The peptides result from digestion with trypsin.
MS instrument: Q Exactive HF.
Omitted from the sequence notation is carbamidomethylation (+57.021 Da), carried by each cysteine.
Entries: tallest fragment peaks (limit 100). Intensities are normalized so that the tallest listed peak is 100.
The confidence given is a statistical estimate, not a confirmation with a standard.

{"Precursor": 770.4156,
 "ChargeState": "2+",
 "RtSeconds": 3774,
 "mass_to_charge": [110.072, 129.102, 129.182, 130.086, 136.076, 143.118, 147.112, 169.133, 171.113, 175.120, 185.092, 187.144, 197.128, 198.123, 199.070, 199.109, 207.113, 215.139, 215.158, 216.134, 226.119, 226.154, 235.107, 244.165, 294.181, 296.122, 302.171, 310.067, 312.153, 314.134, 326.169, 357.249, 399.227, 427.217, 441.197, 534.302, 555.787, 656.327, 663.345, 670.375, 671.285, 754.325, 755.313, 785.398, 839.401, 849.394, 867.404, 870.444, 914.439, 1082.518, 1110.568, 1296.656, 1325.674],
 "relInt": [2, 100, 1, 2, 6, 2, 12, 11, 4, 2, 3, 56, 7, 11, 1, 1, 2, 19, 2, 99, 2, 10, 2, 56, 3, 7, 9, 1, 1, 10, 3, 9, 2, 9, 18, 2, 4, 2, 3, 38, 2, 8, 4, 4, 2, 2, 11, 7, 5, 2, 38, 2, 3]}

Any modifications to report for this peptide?
No, there is none to report.

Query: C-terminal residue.
Lysine, written K.

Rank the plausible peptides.
1. TISKPVEDPSELPK: firm

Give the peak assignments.
y1 (147.11); y2 (244.17); y3 (357.25); y6 (670.38); y7 (785.40); y8 (914.44); y10 (1110.57); y10(2+) (555.79); y12 (1325.67); y12(2+) (663.35); b2 (215.14); b3 (302.17); b8 (870.44); b12 (1296.66); y1-H2O (129.10); y1-NH3 (130.09); y2-H2O (226.15); b2-H2O (197.13); b8-NH3(2+) (427.22); a2 (187.14); int PS (185.09); int SK-H2O (198.12); int SK (216.13); int PSE-H2O (296.12); int PSE (314.13); int PVE (326.17); int PVED (441.20)

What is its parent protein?
Glutamine synthetase (GS-2, I1M170), residues 99 to 112 (shared; other genes: 1).

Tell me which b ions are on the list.
b2, b3, b8 and b12.

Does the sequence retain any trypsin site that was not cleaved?
None were missed.